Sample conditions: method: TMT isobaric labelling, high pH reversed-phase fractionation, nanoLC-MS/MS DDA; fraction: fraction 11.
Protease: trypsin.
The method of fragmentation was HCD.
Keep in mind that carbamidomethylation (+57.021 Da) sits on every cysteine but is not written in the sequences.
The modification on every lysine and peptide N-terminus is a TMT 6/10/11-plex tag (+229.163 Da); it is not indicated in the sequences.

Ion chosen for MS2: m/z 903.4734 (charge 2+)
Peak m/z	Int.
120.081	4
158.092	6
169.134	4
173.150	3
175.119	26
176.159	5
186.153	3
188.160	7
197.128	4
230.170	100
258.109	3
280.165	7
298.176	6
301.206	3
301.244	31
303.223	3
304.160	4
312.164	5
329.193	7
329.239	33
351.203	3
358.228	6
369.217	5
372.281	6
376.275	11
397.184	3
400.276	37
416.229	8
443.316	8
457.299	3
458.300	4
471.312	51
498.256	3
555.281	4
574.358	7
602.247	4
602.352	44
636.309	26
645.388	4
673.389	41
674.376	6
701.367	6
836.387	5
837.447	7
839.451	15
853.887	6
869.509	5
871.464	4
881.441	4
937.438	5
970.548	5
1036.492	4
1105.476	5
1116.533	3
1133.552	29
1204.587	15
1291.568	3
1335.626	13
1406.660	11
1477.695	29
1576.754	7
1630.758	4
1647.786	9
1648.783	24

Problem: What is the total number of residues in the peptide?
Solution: 15 residues long.

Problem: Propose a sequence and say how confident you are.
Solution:
* VAAMAPVTAEGFQER | near certain

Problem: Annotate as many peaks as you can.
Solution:
immonium F	120.081
y1-NH3	158.092
int PV-CO	169.134
y1	175.119
int PV	197.128
tag ion	230.170
int QE	258.109
int PVT-H2O	280.165
int PVT	298.176
a1	301.244
y2	304.160
b1	329.239
a2	372.281
b2	400.276
a3	443.316
b3	471.312
int PVTAE	498.256
a4	574.358
b4	602.352
y5	636.309
b5	673.389
y7	836.387
b7	869.509
y8	937.438
b8	970.548
y9	1036.492
y10-NH3	1116.533
y10	1133.552
y11	1204.587
y12	1335.626
y13	1406.660
y14	1477.695

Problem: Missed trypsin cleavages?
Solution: No missed sites.

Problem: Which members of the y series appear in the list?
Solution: y1, y2, y5, y7, y8, y9, y10, y11, y12, y13 and y14.